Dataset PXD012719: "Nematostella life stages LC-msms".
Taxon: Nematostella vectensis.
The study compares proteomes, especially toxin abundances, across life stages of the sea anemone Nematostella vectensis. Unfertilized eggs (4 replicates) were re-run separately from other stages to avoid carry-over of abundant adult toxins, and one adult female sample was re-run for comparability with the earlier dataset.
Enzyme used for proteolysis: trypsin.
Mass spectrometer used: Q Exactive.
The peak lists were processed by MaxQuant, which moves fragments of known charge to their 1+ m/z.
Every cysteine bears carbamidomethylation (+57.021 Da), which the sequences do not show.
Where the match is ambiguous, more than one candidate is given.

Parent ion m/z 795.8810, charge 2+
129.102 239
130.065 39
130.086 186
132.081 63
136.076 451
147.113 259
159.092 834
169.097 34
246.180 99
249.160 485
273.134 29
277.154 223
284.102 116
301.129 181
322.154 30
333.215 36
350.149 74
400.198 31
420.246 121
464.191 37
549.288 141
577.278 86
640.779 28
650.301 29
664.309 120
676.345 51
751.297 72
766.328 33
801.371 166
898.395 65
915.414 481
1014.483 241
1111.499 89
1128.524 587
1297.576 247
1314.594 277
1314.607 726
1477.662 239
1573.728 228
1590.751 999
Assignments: {"y1": 147.113, "y2": 246.180, "y3": 333.215, "y4": 420.246, "y5": 549.288, "y6": 664.309, "y7": 801.371, "y8": 915.414, "y9": 1014.483, "y10": 1128.524, "y11": 1314.607, "y12": 1477.662, "b2": 277.154, "b4": 577.278, "b5": 676.345, "y1-H2O": 129.102, "y1-NH3": 130.086, "y8-NH3": 898.395, "y10-NH3": 1111.499, "y11-NH3": 1297.576, "a2": 249.160, "precursor": 1590.751, "internal-WN-CO": 273.134, "internal-WN": 301.129, "internal-YW-CO": 322.154, "internal-YW": 350.149, "internal-WNV": 400.198, "internal-YWN": 464.191, "immonium Y": 136.076, "immonium W": 159.092}
Putative IDs: {"LYWNVNHDESSVK": 0.99}
Modified residues: none | Elemental formula: C71H103N19O23 | Theoretical neutral mass: 1589.7474 Da | Matched intensity: 89% | Bonds covered: 12 of 12 | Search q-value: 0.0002 | Organism: Nematostella vectensis | Order not shown by the fragments: none